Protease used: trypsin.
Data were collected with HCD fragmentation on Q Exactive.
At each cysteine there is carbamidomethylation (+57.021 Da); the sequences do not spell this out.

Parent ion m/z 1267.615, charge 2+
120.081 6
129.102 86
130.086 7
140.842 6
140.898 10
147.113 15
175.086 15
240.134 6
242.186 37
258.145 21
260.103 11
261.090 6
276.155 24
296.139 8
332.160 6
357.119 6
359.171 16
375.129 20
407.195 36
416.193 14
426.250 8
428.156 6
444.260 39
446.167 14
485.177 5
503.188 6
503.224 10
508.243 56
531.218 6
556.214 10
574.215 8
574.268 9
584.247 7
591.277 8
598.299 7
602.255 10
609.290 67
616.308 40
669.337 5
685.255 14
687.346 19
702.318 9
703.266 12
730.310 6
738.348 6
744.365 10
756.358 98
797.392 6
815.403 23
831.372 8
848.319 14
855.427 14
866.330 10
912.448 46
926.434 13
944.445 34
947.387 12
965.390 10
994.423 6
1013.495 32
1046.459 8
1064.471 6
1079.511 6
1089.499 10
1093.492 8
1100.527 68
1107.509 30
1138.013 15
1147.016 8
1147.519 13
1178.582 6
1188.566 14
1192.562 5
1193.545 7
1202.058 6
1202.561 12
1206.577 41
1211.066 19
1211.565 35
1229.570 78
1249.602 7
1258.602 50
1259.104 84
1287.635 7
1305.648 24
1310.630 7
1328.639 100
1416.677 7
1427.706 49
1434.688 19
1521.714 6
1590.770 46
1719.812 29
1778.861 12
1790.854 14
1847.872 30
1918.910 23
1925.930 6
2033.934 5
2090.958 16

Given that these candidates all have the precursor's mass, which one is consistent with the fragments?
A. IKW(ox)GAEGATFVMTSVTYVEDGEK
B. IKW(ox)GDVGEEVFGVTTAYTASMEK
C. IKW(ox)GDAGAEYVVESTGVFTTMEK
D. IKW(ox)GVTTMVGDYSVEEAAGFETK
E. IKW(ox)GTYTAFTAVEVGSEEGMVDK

C = IKW(ox)GDAGAEYVVESTGVFTTMEK. Tally of matched b and y ions: 8 for A, 12 for B, 36 for C, 8 for D and 7 for E.

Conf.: 90%
Peak assignments: 147.11 -> y1; 276.16 -> y2; 407.20 -> y3; 508.24 -> y4; 609.29 -> y5; 756.36 -> y6; 855.43 -> y7; 912.45 -> y8; 1013.50 -> y9; 1100.53 -> y10; 1229.57 -> y11; 1328.64 -> y12; 1427.71 -> y13; 1590.77 -> y14; 1719.81 -> y15; 1790.85 -> y16; 1847.87 -> y17; 1918.91 -> y18; 2033.93 -> y19; 2090.96 -> y20; 1147.02 -> y21^2; 1211.07 -> y22^2; 242.19 -> b2; 444.26 -> b3; 616.31 -> b5; 687.35 -> b6; 744.37 -> b7; 815.40 -> b8; 944.45 -> b9; 1107.51 -> b10; 1206.58 -> b11; 1305.65 -> b12; 1434.69 -> b13; 1521.71 -> b14; 1778.86 -> b17; 1925.93 -> b18; 129.10 -> y1-H2O; 130.09 -> y1-NH3; 258.15 -> y2-H2O; 591.28 -> y5-H2O; 738.35 -> y6-H2O; 1211.57 -> y11-H2O; 1310.63 -> y12-H2O; 1138.01 -> y21-H2O^2; 1202.06 -> y22-H2O^2; 1202.56 -> y22-NH3^2; 426.25 -> b3-H2O; 598.30 -> b5-H2O; 669.34 -> b6-H2O; 797.39 -> b8-H2O; 926.43 -> b9-H2O; 1089.50 -> b10-H2O; 1188.57 -> b11-H2O; 1287.64 -> b12-H2O; 1416.68 -> b13-H2O; 1079.51 -> a10; 1178.58 -> a11; 1258.60 -> precursor-H2O^2; 1259.10 -> precursor-NH3^2; 260.10 -> internal-W(ox)G; 261.09 -> internal-ME; 375.13 -> internal-W(ox)GD; 446.17 -> internal-W(ox)GDA; 503.22 -> internal-KW(ox)GD; 120.08 -> Imm-F; 1147.52 -> y21^2+i